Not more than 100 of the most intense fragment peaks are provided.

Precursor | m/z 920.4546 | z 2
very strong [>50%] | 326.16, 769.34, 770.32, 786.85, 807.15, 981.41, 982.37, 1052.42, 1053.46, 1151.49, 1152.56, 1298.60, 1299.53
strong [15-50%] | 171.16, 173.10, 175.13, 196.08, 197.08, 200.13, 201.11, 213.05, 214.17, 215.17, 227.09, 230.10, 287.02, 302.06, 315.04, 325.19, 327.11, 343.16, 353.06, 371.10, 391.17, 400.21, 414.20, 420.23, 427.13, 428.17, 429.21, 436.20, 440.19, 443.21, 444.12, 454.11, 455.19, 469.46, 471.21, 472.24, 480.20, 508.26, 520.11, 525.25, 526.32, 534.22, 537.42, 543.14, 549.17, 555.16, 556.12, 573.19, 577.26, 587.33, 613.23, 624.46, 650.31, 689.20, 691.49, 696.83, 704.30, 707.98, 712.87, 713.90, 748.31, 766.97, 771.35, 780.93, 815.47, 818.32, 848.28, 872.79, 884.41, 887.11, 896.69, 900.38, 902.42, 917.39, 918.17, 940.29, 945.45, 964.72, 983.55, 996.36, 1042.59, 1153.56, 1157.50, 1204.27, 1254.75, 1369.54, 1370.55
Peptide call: QLTQAFVAPDFNGFER
Estimated confidence: 0.99
Modified residues: none
Formula: C84H122N22O25
Calculated mass: 1838.8951 Da
Error: -0.3 ppm
Bond coverage: 10 of 15
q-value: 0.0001
From protein: 2,3-bisphosphoglycerate-independent phosphoglycerate mutase (gpmI, Q117D6)
Residues: 264-279
Organism: Trichodesmium erythraeum
Measured neutral mass: 1838.895 Da
Order taken from the database: Q1-T3, F11-N12, G13-E15
Fragment ions:
1052.42 → y9
769.34 → y6
1151.49 → y10
981.41 → y8
1152.56 → y10 isotope
326.16 → b3-NH3
1298.60 → y11
175.13 → y1
525.25 → b5-NH3
325.19 → b3-H2O
471.21 → b4
884.41 → y7
689.20 → b6
1369.54 → y12
1370.55 → y12 isotope
443.21 → a4
343.16 → b3
508.26 → y4

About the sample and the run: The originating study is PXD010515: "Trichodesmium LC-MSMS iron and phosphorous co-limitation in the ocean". Biological source: Trichodesmium erythraeum IMS101. Conditions of this sample: strain: IMS101. Proteolytic enzyme: trypsin. Instrument = Orbitrap Fusion. Fragment tolerance: 0.5 m/z.